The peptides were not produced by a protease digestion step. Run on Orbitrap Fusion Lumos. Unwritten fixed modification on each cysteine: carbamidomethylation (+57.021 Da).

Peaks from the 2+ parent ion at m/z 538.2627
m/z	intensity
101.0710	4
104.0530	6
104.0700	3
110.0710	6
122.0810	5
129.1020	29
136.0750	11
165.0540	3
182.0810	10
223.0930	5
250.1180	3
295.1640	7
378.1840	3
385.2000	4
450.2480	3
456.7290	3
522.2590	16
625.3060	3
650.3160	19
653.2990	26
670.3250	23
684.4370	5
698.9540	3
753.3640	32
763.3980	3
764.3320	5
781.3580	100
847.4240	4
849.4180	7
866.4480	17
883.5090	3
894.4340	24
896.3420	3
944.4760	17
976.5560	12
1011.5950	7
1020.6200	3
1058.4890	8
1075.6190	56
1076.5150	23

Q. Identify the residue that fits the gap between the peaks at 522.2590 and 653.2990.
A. The residue matching the gap of 131.0400 is methionine (M), residue mass 131.0405.

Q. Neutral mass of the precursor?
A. Subtract 1.00728 from the m/z and multiply the result by 2: 1074.511 Da.

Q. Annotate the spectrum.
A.
781.3580: b6
753.3640: a6
653.2990: b5
894.4340: b7
650.3160: internal PRHMQ
944.4760: y7
866.4480: a7
522.2590: b4
136.0750: imm. Y
182.0810: y1
295.1640: y2
104.0530: imm. M
110.0710: imm. H
764.3320: b6-17
101.0710: imm. Q
385.2000: b3
847.4240: y6
625.3060: a5
763.3980: internal PRHMQL

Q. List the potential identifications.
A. MPRHMQLY (prob. 99%)

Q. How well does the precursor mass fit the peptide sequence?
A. Theory gives m/z 538.2624; the error is then +0.5 ppm.

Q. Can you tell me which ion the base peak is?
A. Identity of m/z 781.3580: b6 - the first 6 residues (MPRHMQ), charge 1+.

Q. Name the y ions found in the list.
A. y1, y2, y6 and y7.